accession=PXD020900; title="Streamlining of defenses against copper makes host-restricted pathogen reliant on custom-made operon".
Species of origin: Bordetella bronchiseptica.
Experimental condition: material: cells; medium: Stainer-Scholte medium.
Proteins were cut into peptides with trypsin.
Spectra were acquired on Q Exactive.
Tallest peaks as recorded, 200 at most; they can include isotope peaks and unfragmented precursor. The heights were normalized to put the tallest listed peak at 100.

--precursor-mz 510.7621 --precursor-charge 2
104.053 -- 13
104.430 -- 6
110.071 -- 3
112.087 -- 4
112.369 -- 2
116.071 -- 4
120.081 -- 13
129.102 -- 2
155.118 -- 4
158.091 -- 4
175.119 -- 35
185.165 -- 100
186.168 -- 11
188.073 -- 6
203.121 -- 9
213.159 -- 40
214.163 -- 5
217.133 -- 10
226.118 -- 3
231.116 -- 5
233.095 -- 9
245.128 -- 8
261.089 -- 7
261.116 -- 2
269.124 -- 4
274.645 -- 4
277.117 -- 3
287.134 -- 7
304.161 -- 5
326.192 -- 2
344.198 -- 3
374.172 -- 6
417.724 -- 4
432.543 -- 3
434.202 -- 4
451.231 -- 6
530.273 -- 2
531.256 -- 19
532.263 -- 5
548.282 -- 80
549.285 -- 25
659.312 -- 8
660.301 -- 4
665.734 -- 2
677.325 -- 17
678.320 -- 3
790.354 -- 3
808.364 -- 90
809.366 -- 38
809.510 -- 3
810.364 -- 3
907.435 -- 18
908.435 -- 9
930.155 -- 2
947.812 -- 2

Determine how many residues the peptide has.
Peptide length = 8 residues.

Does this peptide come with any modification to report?
No, none.

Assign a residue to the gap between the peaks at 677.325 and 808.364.
The distance between the peaks is 131.039, which fits the residue mass of methionine (M), 131.040.

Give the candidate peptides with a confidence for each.
IVMEPFER
Certainty: firm

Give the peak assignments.
104.053,immonium M
112.087,immonium R-NH3
120.081,immonium F
158.091,y1-NH3
175.119,y1
185.165,a2
186.168,a2 13C
203.121,int. VM-CO
213.159,b2
214.163,b2 13C
217.133,int. PF-CO
231.116,int. VM
233.095,int. ME-CO
245.128,int. PF
261.089,int. ME
274.645,y4++
277.117,int. FE
287.134,y2-NH3
304.161,y2
326.192,b3-H2O
344.198,b3
374.172,int. EPF
434.202,y3-NH3
451.231,y3
530.273,y4-H2O
531.256,y4-NH3
532.263,y4-NH3 13C
548.282,y4
549.285,y4 13C
659.312,y5-H2O
660.301,y5-NH3
677.325,y5
790.354,y6-H2O
808.364,y6
809.366,y6 13C
810.364,y6 13C2
907.435,y7
908.435,y7 13C

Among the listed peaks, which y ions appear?
y1, y2, y3, y4, y5, y6 and y7.